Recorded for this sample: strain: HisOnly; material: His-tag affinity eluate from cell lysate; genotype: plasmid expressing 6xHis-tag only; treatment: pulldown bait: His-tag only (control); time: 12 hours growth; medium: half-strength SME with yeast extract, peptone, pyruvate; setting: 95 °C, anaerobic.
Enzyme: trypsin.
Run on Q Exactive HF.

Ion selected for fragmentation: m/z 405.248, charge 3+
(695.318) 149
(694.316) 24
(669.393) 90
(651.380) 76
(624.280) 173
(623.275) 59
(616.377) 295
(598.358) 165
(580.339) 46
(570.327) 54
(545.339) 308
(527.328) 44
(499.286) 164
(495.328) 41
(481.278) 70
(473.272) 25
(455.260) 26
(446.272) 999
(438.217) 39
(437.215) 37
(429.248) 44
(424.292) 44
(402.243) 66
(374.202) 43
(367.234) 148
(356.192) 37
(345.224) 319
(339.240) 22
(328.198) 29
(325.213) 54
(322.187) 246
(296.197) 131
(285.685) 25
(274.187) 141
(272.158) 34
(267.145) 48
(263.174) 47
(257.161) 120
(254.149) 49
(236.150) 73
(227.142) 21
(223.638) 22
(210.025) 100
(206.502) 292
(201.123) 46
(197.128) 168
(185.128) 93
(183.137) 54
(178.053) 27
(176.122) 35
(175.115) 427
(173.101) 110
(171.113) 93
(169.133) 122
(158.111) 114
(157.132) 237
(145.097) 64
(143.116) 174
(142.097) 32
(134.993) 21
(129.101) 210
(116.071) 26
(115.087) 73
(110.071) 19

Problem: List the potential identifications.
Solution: SSKPVVAVTAVR [secure]

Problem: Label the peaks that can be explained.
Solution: int. PV-CO 169.13, int. VA 171.11, int. PV 197.13, int. VT 201.12, y4^2+ 223.64, int. AVT-H2O 254.15, y2-NH3 257.16, int. AVT 272.16, y2 274.19, int. PVV 296.20, y3-NH3 328.20, y3 345.22, int. PVVA 367.23, int. KPVV 424.29, y4-NH3 429.25, y4 446.27, b5-H2O 481.28, b5 499.29, y5-H2O 527.33, y5 545.34, b6-H2O 580.34, b6 598.36, y6 616.38, b7-H2O 651.38, b7 669.39

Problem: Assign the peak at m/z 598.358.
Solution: Ion b6 is the peak at m/z 598.358: the first 6 residues (SSKPVV), charge 1+.

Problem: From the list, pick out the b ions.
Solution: b5, b6 and b7.